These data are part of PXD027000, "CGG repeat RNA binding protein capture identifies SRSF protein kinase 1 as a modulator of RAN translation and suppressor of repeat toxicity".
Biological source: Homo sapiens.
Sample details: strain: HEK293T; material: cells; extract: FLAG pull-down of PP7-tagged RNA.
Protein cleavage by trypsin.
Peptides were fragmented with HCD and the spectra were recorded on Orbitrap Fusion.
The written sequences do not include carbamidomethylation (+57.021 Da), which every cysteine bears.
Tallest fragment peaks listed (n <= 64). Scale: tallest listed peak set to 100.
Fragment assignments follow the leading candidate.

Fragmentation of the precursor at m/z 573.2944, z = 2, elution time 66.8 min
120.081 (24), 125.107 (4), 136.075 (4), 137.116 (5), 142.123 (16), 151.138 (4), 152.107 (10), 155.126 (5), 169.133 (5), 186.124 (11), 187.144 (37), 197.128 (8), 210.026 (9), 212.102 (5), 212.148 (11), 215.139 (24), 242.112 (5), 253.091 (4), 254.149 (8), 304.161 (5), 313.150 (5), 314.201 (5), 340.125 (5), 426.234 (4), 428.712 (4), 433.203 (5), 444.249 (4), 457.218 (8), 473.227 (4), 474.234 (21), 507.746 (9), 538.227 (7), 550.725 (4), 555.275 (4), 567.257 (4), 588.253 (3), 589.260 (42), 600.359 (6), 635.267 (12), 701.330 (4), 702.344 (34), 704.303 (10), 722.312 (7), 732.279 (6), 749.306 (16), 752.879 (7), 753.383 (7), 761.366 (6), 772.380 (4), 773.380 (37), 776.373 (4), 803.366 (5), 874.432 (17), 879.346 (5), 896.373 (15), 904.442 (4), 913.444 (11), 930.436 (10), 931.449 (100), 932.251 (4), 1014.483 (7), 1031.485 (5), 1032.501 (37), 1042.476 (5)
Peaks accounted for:
- 151.138: y1
- 314.201: y2
- 474.234: y3
- 589.260: y4
- 702.344: y5
- 773.380: y6
- 874.432: y7
- 931.449: y8
- 1032.501: y9
- 215.139: b2
- 444.249: b5
- 428.712: y7-H2O++
- 913.444: y8-H2O
- 457.218: y8-H2O++
- 1014.483: y9-H2O
- 507.746: y9-H2O++
- 197.128: b2-H2O
- 254.149: b3-H2O
- 426.234: b5-H2O
- 187.144: a2
- 136.075: immonium Y
Top candidate: LTGTAIDCYK(+4.03) (secure, 99%)
Modifications: a SILAC label on K10
Monoisotopic mass: 1144.5736 Da
Precursor error: +0.5 ppm
Matched intensity: 58%
Bond coverage: 9 of 9
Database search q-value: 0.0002
From protein: Pre-mRNA-splicing factor 38A (PRPF38A, Q8NAV1)
Protein positions: 109-118
Species: Homo sapiens
Precursor neutral mass: 1144.574 Da
Order taken from the database: none